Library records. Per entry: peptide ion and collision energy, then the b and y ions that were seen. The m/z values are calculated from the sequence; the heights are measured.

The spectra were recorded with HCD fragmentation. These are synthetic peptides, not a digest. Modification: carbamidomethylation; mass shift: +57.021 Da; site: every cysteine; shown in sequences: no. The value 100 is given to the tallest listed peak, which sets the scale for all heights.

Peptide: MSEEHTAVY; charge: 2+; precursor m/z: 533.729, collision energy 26
182.081 100 y1
219.080 11 b2
281.150 19 y2
307.616 1 b5 2+
348.122 1 b3
352.187 1 y3
358.139 3 b6 2+
393.658 22 b7 2+
424.693 1 y7 2+
443.192 12 b8 2+
453.234 1 y4
468.209 1 y8 2+
477.165 1 b4
590.293 2 y5
614.224 3 b5
715.272 4 b6
719.336 2 y6
786.309 31 b7
848.378 7 y7
885.377 44 b8
935.411 18 y8

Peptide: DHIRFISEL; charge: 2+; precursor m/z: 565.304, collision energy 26
132.102 29 y1
253.093 68 b2
261.145 7 y2
335.177 11 b5 2+
348.177 20 y3
366.177 15 b3
391.719 18 b6 2+
435.235 35 b7 2+
499.756 100 b8 2+
507.790 26 y8 2+
522.278 10 b4
669.347 15 b5
764.430 41 y6
782.431 64 b6
869.463 31 b7
877.514 60 y7
998.505 54 b8

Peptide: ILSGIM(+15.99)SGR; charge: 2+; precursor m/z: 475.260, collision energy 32
175.119 2 y1
227.175 23 b2
232.140 2 y2
233.608 1 y4 2+
290.150 3 y5 2+
314.207 2 b3
318.660 1 y6 2+
319.172 6 y3
362.176 5 y7 2+
371.229 1 b4
418.718 1 y8 2+
466.208 14 y4
484.313 1 b5
579.292 4 y5
636.313 16 y6
723.345 100 y7
836.429 17 y8

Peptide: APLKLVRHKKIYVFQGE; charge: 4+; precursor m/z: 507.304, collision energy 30
148.060 100 y1
169.097 19 b2
205.082 71 y2
282.181 6 b3
333.140 2 y3
389.769 3 b7 2+
410.276 4 b4
483.314 8 b12 3+
501.953 3 y12 3+
516.336 45 b13 3+
522.345 5 b9 2+
523.360 4 b5
565.359 83 b14 3+
582.346 5 y14 3+
586.393 2 b10 2+
608.045 31 b15 3+
627.052 24 b16 3+
724.467 8 b12 2+
774.001 26 b13 2+
847.535 14 b14 2+

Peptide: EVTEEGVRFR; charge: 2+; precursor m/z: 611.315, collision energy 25
175.119 34 y1
229.118 20 b2
317.693 31 y5 2+
322.187 12 y2
330.166 8 b3
382.214 69 y6 2+
446.735 9 y7 2+
497.259 43 y8 2+
546.793 100 y9 2+
588.251 12 b5
634.378 35 y5
763.421 15 y6
892.464 13 y7
900.442 18 b8
993.511 18 y8
1047.510 32 b9

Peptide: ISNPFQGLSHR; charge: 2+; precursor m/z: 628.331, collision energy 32
175.119 18 y1
201.123 13 b2
312.178 5 y2
315.166 6 b3
399.210 16 y3
422.725 3 y7 2+
471.251 80 y8 2+
512.294 6 y4
528.273 21 y9 2+
569.315 47 y5
571.789 13 y10 2+
697.374 44 y6
844.442 25 y7
941.495 100 y8
1055.538 14 y9
1142.570 11 y10

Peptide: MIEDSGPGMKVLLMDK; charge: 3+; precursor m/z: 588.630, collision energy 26
147.113 3 y1
245.132 15 b2
262.140 3 y2
374.174 1 b3
393.180 2 y3
506.264 1 y4
566.317 2 y10 2+
594.828 3 y11 2+
619.348 1 y5
638.344 11 y12 2+
695.857 16 y13 2+
751.874 12 b14 2+
760.378 100 y14 2+
816.920 26 y15 2+
846.512 1 y7
1131.626 1 y10
1258.617 1 b12

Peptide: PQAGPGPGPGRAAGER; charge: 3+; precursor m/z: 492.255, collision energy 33
175.119 6 y1
226.119 25 b2
297.156 7 b3
354.177 3 b4
407.220 1 y8 2+
435.731 1 y9 2+
484.257 4 y10 2+
503.257 1 y5
508.251 1 b6
512.768 3 y11 2+
561.294 18 y12 2+
589.805 34 y13 2+
625.323 100 y14 2+
650.823 2 b15 2+
689.353 28 y15 2+

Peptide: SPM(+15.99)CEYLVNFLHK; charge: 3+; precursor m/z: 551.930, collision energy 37
147.113 25 y1
185.092 14 b2
272.666 2 y4 2+
284.172 100 y2
329.687 5 y5 2+
332.127 6 b3
379.221 4 y6 2+
397.256 32 y3
435.763 2 y7 2+
492.158 20 b4
517.295 3 y8 2+
544.324 35 y4
621.201 84 b5
658.367 80 y5
757.436 58 y6
784.264 53 b6
870.520 15 y7
897.348 13 b7
1033.583 5 y8

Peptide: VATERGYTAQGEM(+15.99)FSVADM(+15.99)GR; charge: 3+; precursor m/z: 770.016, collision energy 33
171.113 15 b2
175.119 10 y1
232.140 10 y2
379.176 29 y3
439.722 4 b8 2+
475.241 2 b9 2+
494.203 25 y4
523.226 8 y9 2+
557.304 11 b5
565.240 81 y5
567.781 9 b11 2+
614.326 3 b6
632.302 11 b12 2+
664.308 50 y6
705.820 10 b13 2+
751.340 100 y7
777.389 24 b7
878.437 29 b8
898.409 58 y8
949.474 54 b9
1045.444 17 y9
1069.468 3 y19 2+
1077.532 61 b10
1134.554 23 b11
1231.508 10 y11
1263.596 32 b12
1410.632 4 b13

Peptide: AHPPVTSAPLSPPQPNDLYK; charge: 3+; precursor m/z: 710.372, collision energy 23
147.113 1 y1
209.103 5 b2
310.176 1 y2
375.195 1 y6 2+
381.201 2 b8 2+
423.260 1 y3
429.727 9 b9 2+
486.269 4 b10 2+
487.751 2 y8 2+
502.277 1 b5
529.785 10 b11 2+
536.277 100 y9 2+
578.311 4 b12 2+
579.793 12 y10 2+
684.862 7 y12 2+
690.357 1 b7
690.867 1 b14 2+
749.383 6 y6
761.394 15 b8
877.441 1 y7
961.007 3 y18 2+
971.531 9 b10
974.494 15 y8
992.002 1 b19 2+
1058.563 29 b11
1071.547 22 y9
1158.579 5 y10
1271.663 1 y11

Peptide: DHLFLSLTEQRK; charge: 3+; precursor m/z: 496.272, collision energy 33
147.113 100 y1
216.140 5 y3 2+
253.093 59 b2
280.661 2 y4 2+
303.214 3 y2
331.185 21 y5 2+
366.177 33 b3
387.727 8 y6 2+
431.272 16 y3
464.250 6 b8 2+
487.785 16 y8 2+
513.246 18 b4
560.315 18 y4
561.319 14 y9 2+
617.861 13 y10 2+
626.330 13 b5
661.363 47 y5
713.362 14 b6
774.447 16 y6
826.446 4 b7
861.479 13 y7
974.563 3 y8

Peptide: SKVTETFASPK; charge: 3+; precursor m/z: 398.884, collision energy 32
147.113 40 y1
216.134 20 b2
244.166 100 y2
275.155 4 y5 2+
315.203 9 b3
331.198 38 y3
402.235 43 y4
416.250 14 b4
545.293 8 b5
549.303 32 y5
646.341 8 b6
650.351 9 y6